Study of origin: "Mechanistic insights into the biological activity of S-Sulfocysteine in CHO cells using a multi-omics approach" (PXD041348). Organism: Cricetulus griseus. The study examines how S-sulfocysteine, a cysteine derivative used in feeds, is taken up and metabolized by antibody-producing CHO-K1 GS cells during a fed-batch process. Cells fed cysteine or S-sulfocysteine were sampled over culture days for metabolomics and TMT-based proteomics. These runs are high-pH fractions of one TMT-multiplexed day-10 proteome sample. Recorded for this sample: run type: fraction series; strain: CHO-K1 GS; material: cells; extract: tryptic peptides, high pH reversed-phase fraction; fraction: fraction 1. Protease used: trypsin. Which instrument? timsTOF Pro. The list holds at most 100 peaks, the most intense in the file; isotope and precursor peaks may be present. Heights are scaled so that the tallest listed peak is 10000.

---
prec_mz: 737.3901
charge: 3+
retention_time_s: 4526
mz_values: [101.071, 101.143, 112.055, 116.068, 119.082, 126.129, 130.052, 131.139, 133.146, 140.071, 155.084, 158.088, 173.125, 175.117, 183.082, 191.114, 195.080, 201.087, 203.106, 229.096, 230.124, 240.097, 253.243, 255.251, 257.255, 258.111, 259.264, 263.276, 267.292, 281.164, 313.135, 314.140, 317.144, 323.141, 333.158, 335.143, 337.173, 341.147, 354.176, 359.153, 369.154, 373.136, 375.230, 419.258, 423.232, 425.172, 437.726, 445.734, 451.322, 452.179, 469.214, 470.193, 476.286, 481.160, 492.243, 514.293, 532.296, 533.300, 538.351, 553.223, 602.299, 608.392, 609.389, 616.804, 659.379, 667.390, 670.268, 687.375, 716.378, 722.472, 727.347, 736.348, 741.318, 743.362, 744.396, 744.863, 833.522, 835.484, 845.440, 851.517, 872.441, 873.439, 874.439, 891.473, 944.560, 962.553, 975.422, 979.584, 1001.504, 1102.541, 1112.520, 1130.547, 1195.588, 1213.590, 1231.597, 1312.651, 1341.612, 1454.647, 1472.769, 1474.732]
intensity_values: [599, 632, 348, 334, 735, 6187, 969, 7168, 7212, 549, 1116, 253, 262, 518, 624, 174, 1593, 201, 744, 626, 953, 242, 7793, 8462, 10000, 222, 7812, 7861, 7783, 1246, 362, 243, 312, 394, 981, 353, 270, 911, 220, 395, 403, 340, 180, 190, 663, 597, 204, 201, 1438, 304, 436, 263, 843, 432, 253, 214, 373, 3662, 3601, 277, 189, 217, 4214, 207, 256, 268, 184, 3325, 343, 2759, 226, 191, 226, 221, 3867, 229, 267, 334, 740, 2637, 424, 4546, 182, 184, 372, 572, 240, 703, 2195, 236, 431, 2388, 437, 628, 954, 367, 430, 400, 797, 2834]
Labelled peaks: 451.322 [y1 +K(tmtpro)]; 538.351 [y2 +S]; 609.389 [y3 +A]; 722.472 [y4 +L]; 851.517 [y5 +E]; 979.584 [y6 +Q]; 419.258 [b2 +(tmtpro)-GG]; 476.286 [b3 +G]; 533.300 [b4 +G]; 687.375 [b6 +PG]; 744.396 [b7 +G]; 873.439 [b8 +E]; 1001.504 [b9 +Q]; 1130.547 [b10 +E]; 1231.597 [b11 +T]; 833.522 [y5-H2O]; 962.553 [y6-NH3]; 532.296 [y7-NH3++]; 1112.520 [b10-H2O]; 1213.590 [b11-H2O]; 1341.612 [b12-H2O]; 659.379 [a6]; 845.440 [a8]; 1102.541 [a10]; 341.147 [PGGE internal]; 101.071 [imm(Q)]; 126.129 [reporter ion]; 131.139 [reporter ion]; 133.146 [reporter ion]; 874.439 [b8 iso1]
Likeliest peptide: (tmtpro)-GGGGPGGEQETQELASK(tmtpro), 0.99
Modified residues: a TMTpro tag on the N-terminus and a TMTpro tag on K17
Matched intensity: 44%
Bond coverage: 14 of 16
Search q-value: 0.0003
Stretches of unproven order: G1-G2, P5-G6